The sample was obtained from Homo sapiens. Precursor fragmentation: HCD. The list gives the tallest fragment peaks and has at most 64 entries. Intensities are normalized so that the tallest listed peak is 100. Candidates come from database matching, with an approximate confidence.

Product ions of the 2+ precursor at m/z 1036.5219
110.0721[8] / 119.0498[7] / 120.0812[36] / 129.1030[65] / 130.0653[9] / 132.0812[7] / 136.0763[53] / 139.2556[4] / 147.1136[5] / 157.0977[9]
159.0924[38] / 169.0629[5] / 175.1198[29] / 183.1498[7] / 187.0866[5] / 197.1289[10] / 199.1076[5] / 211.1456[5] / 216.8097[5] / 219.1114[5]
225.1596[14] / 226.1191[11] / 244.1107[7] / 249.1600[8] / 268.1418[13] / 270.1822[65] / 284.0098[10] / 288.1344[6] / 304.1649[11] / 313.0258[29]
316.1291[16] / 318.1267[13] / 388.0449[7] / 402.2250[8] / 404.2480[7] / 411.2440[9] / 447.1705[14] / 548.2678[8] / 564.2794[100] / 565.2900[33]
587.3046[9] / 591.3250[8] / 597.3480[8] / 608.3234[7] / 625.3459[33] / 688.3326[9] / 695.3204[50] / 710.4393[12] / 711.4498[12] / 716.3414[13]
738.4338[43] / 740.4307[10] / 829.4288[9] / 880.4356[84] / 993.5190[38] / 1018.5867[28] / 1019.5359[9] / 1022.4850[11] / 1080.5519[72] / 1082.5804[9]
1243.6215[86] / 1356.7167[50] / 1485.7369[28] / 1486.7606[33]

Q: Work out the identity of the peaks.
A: y1 = 175.12 | y2 = 304.16 | y4 = 564.28 | y5 = 695.32 | y7 = 880.44 | y8 = 993.52 | y9 = 1080.55 | y10 = 1243.62 | y11 = 1356.72 | y12 = 1485.74 | b2 = 157.10 | b3 = 270.18 | b5 = 587.30 | b6 = 716.34 | b7 = 829.43 | a2 = 129.10 | int. WE-CO = 288.13 | int. WE = 316.13 | int. MW = 318.13 | int. MWE = 447.17 | imm. Y = 136.08 | imm. W = 159.09

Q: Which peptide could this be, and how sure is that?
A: GVLMWEIYSLGKMPYER
Chance of being right: 0.99
Alternative assignments: none

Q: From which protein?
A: Tyrosine-protein kinase BTK (BTK, Q06187), residues 584 to 600.

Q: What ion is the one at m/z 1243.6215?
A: Peak m/z 1243.6215 -> y10: the last 10 residues (YSLGKMPYER), charge 1+.